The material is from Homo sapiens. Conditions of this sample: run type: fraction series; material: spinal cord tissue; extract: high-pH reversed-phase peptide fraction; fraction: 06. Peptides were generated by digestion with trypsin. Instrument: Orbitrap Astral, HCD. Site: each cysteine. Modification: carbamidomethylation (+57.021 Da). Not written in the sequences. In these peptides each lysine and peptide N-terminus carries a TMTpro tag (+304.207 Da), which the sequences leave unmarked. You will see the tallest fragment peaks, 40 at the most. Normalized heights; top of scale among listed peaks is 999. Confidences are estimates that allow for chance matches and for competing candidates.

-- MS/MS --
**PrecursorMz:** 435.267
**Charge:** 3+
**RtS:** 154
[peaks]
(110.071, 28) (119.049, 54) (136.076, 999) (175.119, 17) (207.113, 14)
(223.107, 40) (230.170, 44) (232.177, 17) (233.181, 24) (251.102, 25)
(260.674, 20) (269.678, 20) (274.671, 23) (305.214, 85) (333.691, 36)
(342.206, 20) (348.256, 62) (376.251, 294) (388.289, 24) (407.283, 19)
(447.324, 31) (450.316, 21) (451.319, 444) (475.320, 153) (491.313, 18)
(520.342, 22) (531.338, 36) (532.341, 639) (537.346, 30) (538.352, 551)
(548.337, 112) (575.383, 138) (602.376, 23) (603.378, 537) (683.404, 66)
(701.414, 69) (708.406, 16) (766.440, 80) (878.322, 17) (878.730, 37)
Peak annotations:
451.319 y1
538.352 y2
269.678 y2++
701.414 y3
376.251 b1
475.320 b2
532.341 b3
603.378 b4
766.440 b5
520.342 y2-H2O
260.674 y2-H2O++
683.404 y3-H2O
342.206 y3-H2O++
348.256 a1
447.324 a2
575.383 a4
223.107 int YS-CO
251.102 int YS
136.076 immonium Y
305.214 tag ion
Proposed peptide: AVGAYSK
Estimated probability: 0.99
Modifications: only the fixed ones
Chemical formula: C47[13C]14H100N10[15N]4O16
Share of listed intensity explained: 88%
Protein's organism: Achromobacter lyticus
Observed mass: 1302.779 Da